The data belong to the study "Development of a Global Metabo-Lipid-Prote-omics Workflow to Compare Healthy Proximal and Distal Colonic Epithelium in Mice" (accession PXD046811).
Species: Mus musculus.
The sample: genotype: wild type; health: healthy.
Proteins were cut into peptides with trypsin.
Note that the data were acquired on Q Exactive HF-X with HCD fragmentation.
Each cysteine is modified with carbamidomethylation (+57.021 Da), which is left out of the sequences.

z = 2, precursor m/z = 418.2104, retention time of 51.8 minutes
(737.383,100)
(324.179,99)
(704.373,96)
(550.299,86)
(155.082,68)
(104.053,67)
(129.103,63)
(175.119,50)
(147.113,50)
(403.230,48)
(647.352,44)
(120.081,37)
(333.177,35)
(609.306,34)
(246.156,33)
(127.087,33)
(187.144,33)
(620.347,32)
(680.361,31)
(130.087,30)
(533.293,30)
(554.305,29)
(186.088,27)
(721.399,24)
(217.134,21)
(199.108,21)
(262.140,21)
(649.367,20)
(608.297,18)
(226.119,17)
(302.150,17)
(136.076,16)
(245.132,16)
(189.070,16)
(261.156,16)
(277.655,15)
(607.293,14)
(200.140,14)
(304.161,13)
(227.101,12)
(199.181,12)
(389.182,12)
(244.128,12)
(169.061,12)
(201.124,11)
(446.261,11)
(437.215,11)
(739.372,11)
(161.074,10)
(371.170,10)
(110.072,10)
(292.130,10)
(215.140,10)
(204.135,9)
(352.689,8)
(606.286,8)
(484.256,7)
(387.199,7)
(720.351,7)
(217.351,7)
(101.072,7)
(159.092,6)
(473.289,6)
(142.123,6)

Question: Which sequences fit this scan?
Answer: MGPFVER [0.99]

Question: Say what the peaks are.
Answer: immonium M at 104.053; immonium F at 120.081; a2 at 161.074; y1 at 175.119; b2 at 189.070; internal GPF at 302.150; y2 at 304.161; y5 2+ at 324.179; y6 2+ at 352.689; y3 at 403.230; y4 at 550.299; y5 at 647.352; y6 at 704.373

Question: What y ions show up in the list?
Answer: y1, y2, y3, y4, y5 and y6.

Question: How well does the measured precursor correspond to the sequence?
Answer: The mass error is +0.5 ppm, as the calculated m/z is 418.2102.

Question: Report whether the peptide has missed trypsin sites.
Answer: None present.

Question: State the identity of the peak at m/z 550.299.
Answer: Ion y4 is the peak at m/z 550.299: the last 4 residues (FVER), charge 1+.